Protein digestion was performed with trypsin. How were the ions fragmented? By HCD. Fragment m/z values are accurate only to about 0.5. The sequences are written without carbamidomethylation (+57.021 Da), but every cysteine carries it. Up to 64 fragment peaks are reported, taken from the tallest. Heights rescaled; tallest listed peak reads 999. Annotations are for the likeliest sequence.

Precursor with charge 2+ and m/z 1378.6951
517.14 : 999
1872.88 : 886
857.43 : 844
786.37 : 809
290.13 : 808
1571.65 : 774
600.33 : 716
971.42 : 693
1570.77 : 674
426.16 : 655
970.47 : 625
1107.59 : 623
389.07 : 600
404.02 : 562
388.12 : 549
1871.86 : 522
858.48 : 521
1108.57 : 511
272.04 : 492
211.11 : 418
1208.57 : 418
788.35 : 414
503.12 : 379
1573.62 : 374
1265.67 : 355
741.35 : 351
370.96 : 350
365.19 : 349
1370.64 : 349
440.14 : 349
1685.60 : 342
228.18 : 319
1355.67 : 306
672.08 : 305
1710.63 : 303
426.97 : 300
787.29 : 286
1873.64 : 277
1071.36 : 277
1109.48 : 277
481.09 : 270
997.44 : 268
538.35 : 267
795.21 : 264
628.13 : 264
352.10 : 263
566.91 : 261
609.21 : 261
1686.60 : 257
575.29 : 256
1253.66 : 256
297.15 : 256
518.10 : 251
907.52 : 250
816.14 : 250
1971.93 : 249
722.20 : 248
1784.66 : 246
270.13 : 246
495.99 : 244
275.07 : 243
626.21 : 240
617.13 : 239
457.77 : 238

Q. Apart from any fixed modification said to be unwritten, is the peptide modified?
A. No, nothing to report.

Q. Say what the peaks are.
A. y2 at 272.04; y5 at 600.33; y7 at 857.43; y8 at 970.47; y9 at 1107.59; y10 at 1208.57; y11 at 1355.67; y13 at 1570.77; y14 at 1685.60; y16 at 1871.86; b2 at 228.18; b3 at 388.12; b4 at 517.14; b2-17 at 211.11; y6 or b7 at 786.37; y19(2+) or b10 at 1071.36; precursor-17(2+) at 1370.64; b4 isotope at 518.10; y7 isotope at 858.48; y9 isotope at 1108.57; y13 isotope at 1571.65; y14 isotope at 1686.60

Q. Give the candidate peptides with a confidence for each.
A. LNCEVLGVSVDSQFTHLAWINTPR [0.99]

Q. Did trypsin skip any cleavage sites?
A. Missed cleavages: none.

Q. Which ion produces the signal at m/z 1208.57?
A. At m/z 1208.57: y10, corresponding to the last 10 residues (THLAWINTPR), charge 1+.